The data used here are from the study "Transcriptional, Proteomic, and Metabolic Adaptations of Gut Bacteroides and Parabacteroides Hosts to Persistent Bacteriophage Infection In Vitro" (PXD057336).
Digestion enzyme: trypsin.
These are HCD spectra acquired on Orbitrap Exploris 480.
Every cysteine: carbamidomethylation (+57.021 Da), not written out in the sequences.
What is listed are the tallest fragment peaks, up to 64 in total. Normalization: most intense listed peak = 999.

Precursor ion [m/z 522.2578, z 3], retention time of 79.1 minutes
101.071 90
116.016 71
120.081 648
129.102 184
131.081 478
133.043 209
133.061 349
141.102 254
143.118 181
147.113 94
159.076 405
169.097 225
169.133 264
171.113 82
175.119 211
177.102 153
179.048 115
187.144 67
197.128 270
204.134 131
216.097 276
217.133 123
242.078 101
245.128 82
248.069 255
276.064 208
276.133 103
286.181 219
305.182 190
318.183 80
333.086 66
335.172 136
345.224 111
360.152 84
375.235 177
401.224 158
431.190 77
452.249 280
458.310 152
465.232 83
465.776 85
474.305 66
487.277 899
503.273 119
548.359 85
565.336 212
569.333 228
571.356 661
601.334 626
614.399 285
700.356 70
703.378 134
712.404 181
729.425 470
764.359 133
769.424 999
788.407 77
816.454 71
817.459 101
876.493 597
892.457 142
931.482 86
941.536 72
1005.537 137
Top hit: GIFQAMEGCPVTVR (confidence 0.99)
Error: -1.4 ppm
Cleavages seen: 7 of 13
Precursor neutral mass: 1563.752 Da
Order taken from the database: G1-I2, Q4-E7, G8-C9, T12-V13
Ions assigned:
101.071 90 immonium Q
116.016 71 unassigned
120.081 648 immonium F
129.102 184 unassigned
131.081 478 unassigned
133.043 209 immonium C(cam)
133.061 349 unassigned
141.102 254 unassigned
143.118 181 a2+
147.113 94 unassigned
159.076 405 unassigned
169.097 225 unassigned
169.133 264 unassigned
171.113 82 b2+
175.119 211 y1+
177.102 153 unassigned
179.048 115 unassigned
187.144 67 unassigned
197.128 270 unassigned
204.134 131 unassigned
216.097 276 unassigned
217.133 123 unassigned
242.078 101 unassigned
245.128 82 unassigned
248.069 255 unassigned
276.064 208 unassigned
276.133 103 unassigned
286.181 219 y5++
305.182 190 unassigned
318.183 80 b3+
333.086 66 unassigned
335.172 136 unassigned
345.224 111 unassigned
360.152 84 unassigned
375.235 177 y3+
401.224 158 unassigned
431.190 77 unassigned
452.249 280 unassigned
458.310 152 unassigned
465.232 83 unassigned
465.776 85 unassigned
474.305 66 y4+
487.277 899 unassigned
503.273 119 unassigned
548.359 85 unassigned
565.336 212 unassigned
569.333 228 unassigned
571.356 661 y5+
601.334 626 unassigned
614.399 285 unassigned
700.356 70 unassigned
703.378 134 unassigned
712.404 181 unassigned
729.425 470 unassigned
764.359 133 unassigned
769.424 999 unassigned
788.407 77 y7+
816.454 71 unassigned
817.459 101 unassigned
876.493 597 unassigned
892.457 142 unassigned
931.482 86 unassigned
941.536 72 unassigned
1005.537 137 unassigned
Probably mixed in: SAGFPVIKDLM[Oxidation]VDR [z=3] - 159.076 [b2+]; 216.097 [b3+]; 764.359 [y6+]; 892.457 [y7+]; 1005.537 [y8+]